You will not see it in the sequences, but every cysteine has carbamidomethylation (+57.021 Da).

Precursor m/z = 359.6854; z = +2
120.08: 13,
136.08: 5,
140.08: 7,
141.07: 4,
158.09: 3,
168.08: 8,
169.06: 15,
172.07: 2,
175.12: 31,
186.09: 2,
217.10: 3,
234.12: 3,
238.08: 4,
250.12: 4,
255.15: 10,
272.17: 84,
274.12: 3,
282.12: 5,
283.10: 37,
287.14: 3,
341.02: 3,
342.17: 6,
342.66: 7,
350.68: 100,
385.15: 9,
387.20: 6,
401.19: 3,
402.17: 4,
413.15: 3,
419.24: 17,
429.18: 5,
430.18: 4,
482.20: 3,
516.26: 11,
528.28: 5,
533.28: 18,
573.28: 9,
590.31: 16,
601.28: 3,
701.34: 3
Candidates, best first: {"QGNFPR": "firm"}
Theoretical neutral mass: 717.3558 Da; Explained intensity: 81%; Backbone bonds with an ion: 5 of 5
Fragment annotation: 120.08 immonium F; 158.09 a2; 168.08 b2-H2O; 169.06 b2-NH3; 172.07 int. GN; 175.12 y1; 186.09 b2; 255.15 y2-NH3; 272.17 y2; 282.12 b3-H2O; 283.10 b3-NH3; 287.14 y5-NH3^2+; 350.68 prec-H2O^2+; 419.24 y3; 430.18 b4-NH3; 516.26 y4-NH3; 533.28 y4; 573.28 y5-NH3; 590.31 y5

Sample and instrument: Origin (species): Homo sapiens. Protease: trypsin. Fragmentation by HCD.